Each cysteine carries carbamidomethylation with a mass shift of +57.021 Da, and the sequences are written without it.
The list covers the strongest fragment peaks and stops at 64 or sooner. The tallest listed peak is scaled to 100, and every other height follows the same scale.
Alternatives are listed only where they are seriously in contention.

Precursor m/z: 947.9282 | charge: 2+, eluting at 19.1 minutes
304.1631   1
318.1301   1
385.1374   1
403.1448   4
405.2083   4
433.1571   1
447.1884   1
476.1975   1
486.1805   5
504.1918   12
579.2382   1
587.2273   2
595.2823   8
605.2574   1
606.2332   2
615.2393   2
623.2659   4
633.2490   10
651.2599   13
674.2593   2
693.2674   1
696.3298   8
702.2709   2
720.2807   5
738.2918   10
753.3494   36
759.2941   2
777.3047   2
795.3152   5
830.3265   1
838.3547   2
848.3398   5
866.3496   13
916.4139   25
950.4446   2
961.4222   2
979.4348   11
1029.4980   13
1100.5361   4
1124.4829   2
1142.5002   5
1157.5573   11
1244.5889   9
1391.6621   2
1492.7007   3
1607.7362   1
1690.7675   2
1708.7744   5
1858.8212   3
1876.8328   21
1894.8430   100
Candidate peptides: {"ADTDTFSGALYGTW[Trp->Kynurenin]TER": "90%"}
Molecular formula: C82H119N21O31
Error: +2.0 ppm
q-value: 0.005
Source protein: Outer membrane autotransporter barrel domain protein (Amuc_0687, B2UPY9)
Residues: 885-901
Observed mass: 1893.842 Da
Stretches of unproven order: A1-D2, E16-R17
Fragment matches: prec at 1894.8430, y6 at 753.3494, y7 at 916.4139, y8 at 1029.4980, b9 at 866.3496, b6 at 651.2599, b5 at 504.1918, y10 at 1157.5573, b10 at 979.4348, b6-H2O at 633.2490, b7 at 738.2918, y11 at 1244.5889, y5 at 696.3298, y4 at 595.2823, b5-H2O at 486.1805, b9-H2O at 848.3398, b8 at 795.3152, b7-H2O at 720.2807, b11 at 1142.5002, y15 at 1708.7744, b4 at 403.1448, a6 at 623.2659, y3 at 405.2083, y9 at 1100.5361, y13 at 1492.7007, y12 at 1391.6621, b10-H2O at 961.4222, b8-H2O at 777.3047, y15-H2O at 1690.7675, a9 at 838.3547, b11-H2O at 1124.4829, internal TDT at 318.1301, y2 at 304.1631, y14 at 1607.7362, internal DTDT at 433.1571, a5 at 476.1975, b4-H2O at 385.1374

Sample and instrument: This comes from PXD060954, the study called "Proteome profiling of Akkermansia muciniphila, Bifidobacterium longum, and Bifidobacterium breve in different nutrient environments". The sample was prepared from Akkermansia muciniphila ATCC BAA-835. Conditions of this sample: strain: ATCC BAA-835; treatment: monoculture; medium: BHI base medium; material: cell pellet; time: 24 h. For digestion, trypsin was used. Instrument: timsTOF Pro.